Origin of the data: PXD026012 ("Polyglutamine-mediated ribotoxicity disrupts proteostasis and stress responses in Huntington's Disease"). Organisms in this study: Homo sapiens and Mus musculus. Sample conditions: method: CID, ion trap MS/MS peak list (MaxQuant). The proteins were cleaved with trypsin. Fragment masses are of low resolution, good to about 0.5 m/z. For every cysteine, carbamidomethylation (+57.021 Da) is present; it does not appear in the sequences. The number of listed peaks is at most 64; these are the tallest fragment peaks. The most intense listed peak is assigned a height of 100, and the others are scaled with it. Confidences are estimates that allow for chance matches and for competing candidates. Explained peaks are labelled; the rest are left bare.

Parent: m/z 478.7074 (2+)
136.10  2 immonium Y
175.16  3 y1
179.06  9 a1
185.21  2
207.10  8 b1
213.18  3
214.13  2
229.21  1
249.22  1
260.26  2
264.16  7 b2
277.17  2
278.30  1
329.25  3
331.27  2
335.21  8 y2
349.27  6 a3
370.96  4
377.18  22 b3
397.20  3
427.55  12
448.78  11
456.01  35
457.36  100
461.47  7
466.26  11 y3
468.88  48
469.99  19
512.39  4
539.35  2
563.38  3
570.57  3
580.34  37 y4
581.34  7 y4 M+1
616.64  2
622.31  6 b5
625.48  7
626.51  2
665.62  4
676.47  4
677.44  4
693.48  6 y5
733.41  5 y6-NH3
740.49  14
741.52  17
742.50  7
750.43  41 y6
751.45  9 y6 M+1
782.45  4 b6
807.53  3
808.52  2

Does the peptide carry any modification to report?
Yes, the following: carbamylation on the N-terminus.

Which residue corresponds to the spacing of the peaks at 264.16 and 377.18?
Here the gap is 113.02, a match for leucine or isoleucine (L/I) with its residue mass of 113.08.

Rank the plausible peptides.
(+43.01)-YGLNMCR
ID confidence: fairly confident
Alternative assignments: n/a

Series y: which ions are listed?
y1, y2, y3, y4, y5 and y6.

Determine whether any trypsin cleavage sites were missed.
None present.

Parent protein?
Small ribosomal subunit protein uS14 (RPS29, P62273, Homo sapiens), residues 34 to 40.

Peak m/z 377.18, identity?
Identity of m/z 377.18: b3 - the first 3 residues (YGL), charge 1+.